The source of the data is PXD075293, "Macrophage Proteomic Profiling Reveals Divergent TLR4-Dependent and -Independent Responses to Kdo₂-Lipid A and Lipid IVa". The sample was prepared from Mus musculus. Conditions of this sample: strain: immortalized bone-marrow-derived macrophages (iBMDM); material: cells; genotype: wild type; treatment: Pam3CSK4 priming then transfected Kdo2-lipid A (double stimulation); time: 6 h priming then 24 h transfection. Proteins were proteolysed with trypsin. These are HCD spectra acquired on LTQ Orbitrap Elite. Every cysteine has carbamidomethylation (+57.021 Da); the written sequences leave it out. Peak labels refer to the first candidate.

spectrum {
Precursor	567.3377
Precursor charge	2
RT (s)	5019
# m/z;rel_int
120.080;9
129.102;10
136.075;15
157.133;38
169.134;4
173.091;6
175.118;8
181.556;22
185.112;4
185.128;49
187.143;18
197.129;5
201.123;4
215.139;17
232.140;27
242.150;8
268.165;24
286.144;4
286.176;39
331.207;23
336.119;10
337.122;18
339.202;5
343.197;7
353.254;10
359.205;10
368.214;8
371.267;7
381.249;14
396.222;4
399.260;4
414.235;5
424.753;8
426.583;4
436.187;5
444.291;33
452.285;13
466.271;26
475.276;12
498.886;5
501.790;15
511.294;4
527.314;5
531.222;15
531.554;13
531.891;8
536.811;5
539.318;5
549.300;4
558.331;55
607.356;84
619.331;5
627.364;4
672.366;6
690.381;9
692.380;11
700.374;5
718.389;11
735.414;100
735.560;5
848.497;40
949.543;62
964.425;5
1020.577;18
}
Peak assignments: 735.414 -> y6, 607.356 -> y5, 949.543 -> y8, 558.331 -> prec-H2O²⁺, 185.128 -> b2, 848.497 -> y7, 286.176 -> b3, 157.133 -> a2, 444.291 -> y4, 232.140 -> y2, 466.271 -> y8-H2O²⁺, 268.165 -> b3-H2O, 331.207 -> y3, 1020.577 -> y9, 187.143 -> internal-TL-CO, 215.139 -> internal-TL, 501.790 -> y9-H2O²⁺, 136.075 -> Imm-Y, 381.249 -> b4-H2O, 475.276 -> y8²⁺, 718.389 -> y6-NH3, 690.381 -> b6, 175.118 -> y1, 424.753 -> y7²⁺, 242.150 -> internal-LQ, 368.214 -> y6²⁺, 371.267 -> a4, 343.197 -> internal-TLQ, 173.091 -> internal-AT, 672.366 -> b6-H2O, 197.129 -> internal-TL-H2O, 414.235 -> internal-ATLQ, 527.314 -> b5, 399.260 -> b4
Ranked matches:
1. IATLQYIVGR (0.99)
Modified residues: none
Molecular formula: C52H88N14O14
Mass error: +0.4 ppm
Source protein: Prolyl endopeptidase (Prep, Q9QUR6)
Protein positions: 653-662
Precursor neutral mass: 1132.661 Da
Peptide ends: one end was not made by the enzyme
Order not fixed by the main ion series: none